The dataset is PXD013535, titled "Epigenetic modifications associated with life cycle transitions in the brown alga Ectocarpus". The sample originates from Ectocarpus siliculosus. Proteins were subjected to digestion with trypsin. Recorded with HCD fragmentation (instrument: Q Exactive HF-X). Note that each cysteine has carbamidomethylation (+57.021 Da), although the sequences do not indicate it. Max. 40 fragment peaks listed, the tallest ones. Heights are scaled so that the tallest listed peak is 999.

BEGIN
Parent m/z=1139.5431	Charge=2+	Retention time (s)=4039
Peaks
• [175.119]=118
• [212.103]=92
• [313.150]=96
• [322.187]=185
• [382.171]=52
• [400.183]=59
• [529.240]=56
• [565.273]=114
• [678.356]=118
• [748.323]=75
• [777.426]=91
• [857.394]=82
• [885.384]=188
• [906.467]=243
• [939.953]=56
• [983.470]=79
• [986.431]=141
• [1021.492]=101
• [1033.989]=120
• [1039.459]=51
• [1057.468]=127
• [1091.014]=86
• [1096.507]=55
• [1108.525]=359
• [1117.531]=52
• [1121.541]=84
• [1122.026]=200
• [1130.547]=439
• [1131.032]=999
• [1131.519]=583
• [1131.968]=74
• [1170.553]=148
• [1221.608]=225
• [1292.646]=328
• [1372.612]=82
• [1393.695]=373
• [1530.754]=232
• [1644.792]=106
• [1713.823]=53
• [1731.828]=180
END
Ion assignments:
ion	m/z
y1	175.12
y2	322.19
y4	565.27
y5	678.36
y6	777.43
y7	906.47
y8	1021.49
y9	1108.53
y10	1221.61
y11	1292.65
y12	1393.70
y13	1530.75
y14	1644.79
y15	1731.83
y16^2+	939.95
y17^2+	983.47
y18^2+	1033.99
y19^2+	1091.01
b2	212.10
b3	313.15
b4	400.18
b7	748.32
b8	885.38
b9	986.43
b10	1057.47
b10^2+	529.24
b11	1170.55
b13	1372.61
b4-H2O	382.17
b10-H2O	1039.46
a8	857.39
prec-NH3^2+	1131.03
Proposed sequence: PNTSFSNHTALSDEVLNEFR [0.99]
Molecular formula: C98H148N28O35
Error: +2.4 ppm
Backbone bonds with an ion: 18 of 19
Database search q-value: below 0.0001
Protein: Glutamine synthetase (Esi_0188_0004, D7FPA6)
Organism: Ectocarpus siliculosus
Order taken from the database: N17-E18